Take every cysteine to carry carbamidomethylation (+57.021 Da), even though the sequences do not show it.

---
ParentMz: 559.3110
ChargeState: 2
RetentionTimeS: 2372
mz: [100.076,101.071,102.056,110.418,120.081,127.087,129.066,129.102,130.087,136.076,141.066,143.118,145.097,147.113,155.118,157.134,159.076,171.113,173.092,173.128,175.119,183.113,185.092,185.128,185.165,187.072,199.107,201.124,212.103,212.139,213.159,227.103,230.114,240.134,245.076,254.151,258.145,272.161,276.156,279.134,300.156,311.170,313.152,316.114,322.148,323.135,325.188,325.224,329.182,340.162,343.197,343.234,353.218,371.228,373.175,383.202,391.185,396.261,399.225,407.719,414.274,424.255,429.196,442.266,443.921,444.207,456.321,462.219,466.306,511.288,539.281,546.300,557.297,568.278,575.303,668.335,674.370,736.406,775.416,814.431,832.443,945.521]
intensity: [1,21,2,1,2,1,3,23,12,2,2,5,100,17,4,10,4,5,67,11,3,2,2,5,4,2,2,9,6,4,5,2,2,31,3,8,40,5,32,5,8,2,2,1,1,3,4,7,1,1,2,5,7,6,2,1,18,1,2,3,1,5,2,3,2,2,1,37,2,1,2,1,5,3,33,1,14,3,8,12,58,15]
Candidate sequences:
1. TAIGTVIADEK (99%)
Chemical formula: C48H84N12O18
Intensity explained: 80%
Source protein: Sec translocon accessory complex subunit YajC (yajC, A0A0B7GY68)
Residues: 89-99
Residues the ladder does not order: T1-A2
Peak annotations: y_1 at 147.113; y_2 at 276.156; y_3 at 391.185; y_4 at 462.219; y_5 at 575.303; y_6 at 674.370; y_7 at 775.416; y_8 at 832.443; y_9 at 945.521; b_2 at 173.092; b_4 at 343.197; y_1-H2O at 129.102; y_1-NH3 at 130.087; y_2-H2O at 258.145; y_3-H2O at 373.175; y_4-H2O at 444.207; y_5-H2O at 557.297; y_6-NH3²⁺ at 329.182; y_8-H2O at 814.431; y_8-H2O²⁺ at 407.719; b_4-H2O at 325.188; a_2 at 145.097; internal-GT-H2O at 141.066; internal-IG-CO at 143.118; internal-AI-CO at 157.134; internal-GT at 159.076; internal-IG at 171.113; internal-TV-CO at 173.128; internal-TV-H2O at 183.113; internal-AI at 185.128; internal-VI-CO at 185.165; internal-AD at 187.072; internal-TV at 201.124; internal-VI at 213.159; internal-DE at 245.076; internal-IGT-H2O at 254.151; internal-IGT at 272.161; internal-IAD at 300.156; internal-ADE at 316.114; internal-IGTV at 371.228; internal-VIAD at 399.225; internal-IADE at 429.196; E immonium at 102.056

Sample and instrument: Sample details: material: cell pellet. Protein digestion was performed with trypsin. Instrument for these spectra: Q Exactive.